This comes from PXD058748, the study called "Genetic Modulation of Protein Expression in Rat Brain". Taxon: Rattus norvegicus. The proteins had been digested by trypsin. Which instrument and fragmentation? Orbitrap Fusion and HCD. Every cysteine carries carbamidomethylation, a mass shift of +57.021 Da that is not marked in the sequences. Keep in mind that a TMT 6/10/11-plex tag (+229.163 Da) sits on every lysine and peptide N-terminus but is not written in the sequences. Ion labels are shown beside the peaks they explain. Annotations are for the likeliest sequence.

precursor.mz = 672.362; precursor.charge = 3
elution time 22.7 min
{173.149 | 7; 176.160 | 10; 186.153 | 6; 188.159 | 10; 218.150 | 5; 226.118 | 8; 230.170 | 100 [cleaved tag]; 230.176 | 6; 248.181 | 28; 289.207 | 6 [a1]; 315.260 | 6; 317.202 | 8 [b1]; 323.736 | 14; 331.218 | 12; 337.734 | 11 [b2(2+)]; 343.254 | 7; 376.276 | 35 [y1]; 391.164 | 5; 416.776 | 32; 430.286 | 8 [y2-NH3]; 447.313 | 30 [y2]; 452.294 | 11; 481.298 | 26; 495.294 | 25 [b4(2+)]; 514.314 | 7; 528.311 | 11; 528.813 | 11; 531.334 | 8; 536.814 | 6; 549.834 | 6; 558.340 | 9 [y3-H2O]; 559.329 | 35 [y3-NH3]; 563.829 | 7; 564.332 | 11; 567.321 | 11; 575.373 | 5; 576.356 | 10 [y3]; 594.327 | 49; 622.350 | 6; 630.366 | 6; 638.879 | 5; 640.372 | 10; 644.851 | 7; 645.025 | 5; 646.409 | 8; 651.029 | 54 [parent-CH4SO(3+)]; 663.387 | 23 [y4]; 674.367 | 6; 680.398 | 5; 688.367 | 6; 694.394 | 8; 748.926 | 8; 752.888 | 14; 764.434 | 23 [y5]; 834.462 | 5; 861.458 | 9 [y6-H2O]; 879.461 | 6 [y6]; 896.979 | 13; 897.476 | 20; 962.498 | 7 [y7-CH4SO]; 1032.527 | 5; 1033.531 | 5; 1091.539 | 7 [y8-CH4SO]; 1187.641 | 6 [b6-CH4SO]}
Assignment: SKWEM(ox)DTSEAK (99%)
Mods: oxidation on M5 | Theoretical neutral mass: 2014.0650 Da | Intensity explained: 47% | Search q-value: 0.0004 | Order not fixed by the main ion series: W3-E4